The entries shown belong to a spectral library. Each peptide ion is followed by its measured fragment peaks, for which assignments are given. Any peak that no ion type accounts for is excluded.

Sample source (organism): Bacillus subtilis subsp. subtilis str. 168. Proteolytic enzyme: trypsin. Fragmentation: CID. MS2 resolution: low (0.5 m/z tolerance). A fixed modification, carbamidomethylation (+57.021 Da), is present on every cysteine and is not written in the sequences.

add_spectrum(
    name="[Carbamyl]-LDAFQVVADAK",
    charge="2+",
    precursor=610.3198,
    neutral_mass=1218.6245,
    mz_array=np.array([816.30,887.39,730.44,717.37,877.53,404.18,343.08,503.31,602.40,490.31,333.16,1073.57,1063.55,272.07,948.64,218.15,486.33,485.22,712.42]),
    intensity_array=np.array([9999,8558,8142,7943,7614,6981,6127,5583,5537,4670,4487,3169,3006,2226,1419,1405,1401,1109,850]),
    ann=["b7","b8","y7","b6","y8","y4","b3","y5","y6","b4","y3","b10","y10","b2","y9","y2","y5-NH3","y5-H2O","y7-H2O"]
)
Certainty: 90%

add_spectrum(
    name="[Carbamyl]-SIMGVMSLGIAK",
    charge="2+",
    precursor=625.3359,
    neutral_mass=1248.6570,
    mz_array=np.array([719.51,875.58,531.34,588.44,1032.52,388.30,432.24,919.54,844.47,501.41,331.26,818.55,749.39,662.38,375.22,218.15,503.82,1006.68,226.12,560.44,731.40,244.23,616.55,862.51,857.67,876.65,389.21]),
    intensity_array=np.array([9999,9262,6059,5654,5439,5141,4775,4494,4170,3325,2881,2497,2427,2254,1688,1532,1471,1446,1311,916,871,870,634,578,444,197,170]),
    ann=["y7","y9","b5","y6","b10","y4","b4","b9","b8-H2O","y5","y3","y8","b7","b6","b3","y2","y10++","y10","b2-H2O","y11++","b7-H2O","b2","precursor-H2O++","b8","y9-H2O","y9 M+1","y4 M+1"]
)
Certainty: 90%